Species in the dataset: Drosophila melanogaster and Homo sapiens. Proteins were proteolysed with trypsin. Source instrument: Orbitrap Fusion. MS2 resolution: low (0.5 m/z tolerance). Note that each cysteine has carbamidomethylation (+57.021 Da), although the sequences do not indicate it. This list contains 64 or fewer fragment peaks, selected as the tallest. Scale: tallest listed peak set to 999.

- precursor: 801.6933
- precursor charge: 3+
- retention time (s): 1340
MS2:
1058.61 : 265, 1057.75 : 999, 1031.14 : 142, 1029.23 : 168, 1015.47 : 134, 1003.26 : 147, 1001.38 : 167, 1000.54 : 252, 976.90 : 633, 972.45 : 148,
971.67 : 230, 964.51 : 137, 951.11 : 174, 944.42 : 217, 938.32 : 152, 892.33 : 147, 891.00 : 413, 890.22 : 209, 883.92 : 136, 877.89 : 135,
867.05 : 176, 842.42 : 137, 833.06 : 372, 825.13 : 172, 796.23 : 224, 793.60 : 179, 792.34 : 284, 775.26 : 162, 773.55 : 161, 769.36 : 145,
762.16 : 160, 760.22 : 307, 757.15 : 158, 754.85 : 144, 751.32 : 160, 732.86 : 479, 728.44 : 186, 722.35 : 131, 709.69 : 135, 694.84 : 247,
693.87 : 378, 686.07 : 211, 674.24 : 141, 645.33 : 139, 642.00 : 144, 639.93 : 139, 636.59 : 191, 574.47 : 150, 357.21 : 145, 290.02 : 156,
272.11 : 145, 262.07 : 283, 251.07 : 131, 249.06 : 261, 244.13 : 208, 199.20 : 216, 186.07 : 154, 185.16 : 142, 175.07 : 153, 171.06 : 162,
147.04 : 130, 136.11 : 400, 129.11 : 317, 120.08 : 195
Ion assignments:
175.07,y1 +R
693.87,y11++
751.32,y12++ +D
833.06,y13++ +Y
1000.54,y16++ +GYD
1029.23,y17++ +G
1057.75,y18++ +G
290.02,b2 +CE
825.13,b14++
272.11,b2-H2O
262.07,a2
136.11,immonium Y
Best hit: CEGGGYDYDNPEQYRPLLTR
Reliability: 99%
Modifications: only the fixed ones
Elemental formula: C103H151N29O36S
Monoisotopic mass: 2402.0597 Da
Mass error: -0.7 ppm
Bonds covered: 8 of 19
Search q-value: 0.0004
Order not shown by the fragments: C1-E2, G5-D7, N10-Y14, R15-T19